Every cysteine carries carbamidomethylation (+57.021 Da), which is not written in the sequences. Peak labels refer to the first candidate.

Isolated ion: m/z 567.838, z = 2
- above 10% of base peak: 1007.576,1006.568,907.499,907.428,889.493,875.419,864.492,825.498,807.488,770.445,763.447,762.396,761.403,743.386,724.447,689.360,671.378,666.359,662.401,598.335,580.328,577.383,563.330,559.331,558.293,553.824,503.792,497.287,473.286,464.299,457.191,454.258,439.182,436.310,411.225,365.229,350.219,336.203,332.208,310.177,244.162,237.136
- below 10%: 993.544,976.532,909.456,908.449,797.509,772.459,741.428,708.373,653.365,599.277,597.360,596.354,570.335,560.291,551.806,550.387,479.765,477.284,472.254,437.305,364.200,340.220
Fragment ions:
y_2 310.177
y_3 411.225
y_4 558.293
y_5 671.378
y_6 770.445
y_7 907.499
y_7^2+ 454.258
y_8 1006.568
y_8^2+ 503.792
b_3 365.229
b_4 464.299
b_5 577.383
b_6 724.447
b_7 825.498
y_5-18 653.365
y_7-18 889.493
b_7-18 807.488
a_7 797.509
parent-17^2+ 559.331
internal VH 237.136
internal VHV 336.203
internal HVI 350.219
internal HVIF 497.287
y_8 13C 1007.576
Best match: KVHVIFTYK
Estimated confidence: very high
Competing matches: -
Formula: C56H87N13O12
Theoretical neutral mass: 1133.6597 Da
Backbone bonds with an ion: 7 of 8
Precursor neutral mass: 1133.661 Da
Residues the ladder does not order: Y8-K9

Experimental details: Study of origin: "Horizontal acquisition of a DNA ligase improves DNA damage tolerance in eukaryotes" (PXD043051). Sample source (organism): Adineta vaga. Recorded for this sample: material: whole animal soluble protein extract. The digestion used trypsin. The spectra were recorded on timsTOF Pro.